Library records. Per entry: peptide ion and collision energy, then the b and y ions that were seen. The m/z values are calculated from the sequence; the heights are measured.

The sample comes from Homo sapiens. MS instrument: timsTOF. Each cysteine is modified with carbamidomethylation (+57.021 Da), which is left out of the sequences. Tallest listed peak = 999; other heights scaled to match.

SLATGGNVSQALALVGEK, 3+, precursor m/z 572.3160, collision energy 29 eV
(272.1605,249) [b3],
(430.2296,160) [b5],
(671.8699,334) [y14²⁺],
(722.3937,938) [y15²⁺],
(757.9123,999) [y16²⁺],
(814.4543,293) [y17²⁺]

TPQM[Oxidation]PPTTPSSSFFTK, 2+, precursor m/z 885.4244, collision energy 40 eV
(248.1605,712) [y2],
(395.2289,157) [y3],
(474.2017,999) [b4],
(571.2545,712) [b5],
(629.3293,684) [y5],
(668.3073,294) [b6],
(716.3614,329) [y6],
(803.3934,479) [y7],
(870.4026,267) [b8],
(900.4462,438) [y8],
(1001.4938,301) [y9],
(1102.5415,308) [y10],
(1141.5194,452) [b11],
(1199.5942,226) [y11],
(1296.6471,370) [y12],
(1375.6199,294) [b13],
(1571.7410,233) [y14]

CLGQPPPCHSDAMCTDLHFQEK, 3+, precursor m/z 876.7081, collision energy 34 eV
(274.1220,751) [b2],
(276.1554,475) [y2],
(331.1435,999) [b3],
(459.2020,694) [b4],
(551.2824,567) [y4],
(556.2548,404) [b5],
(654.7892,517) [y10²⁺],
(791.3372,843) [y13²⁺],
(801.4254,290) [y6],
(1036.9348,595) [y17²⁺],
(1047.4498,921) [b9],
(1085.4612,369) [y18²⁺],
(1177.5306,623) [y9],
(1178.0012,659) [y20²⁺],
(1249.5089,290) [b11]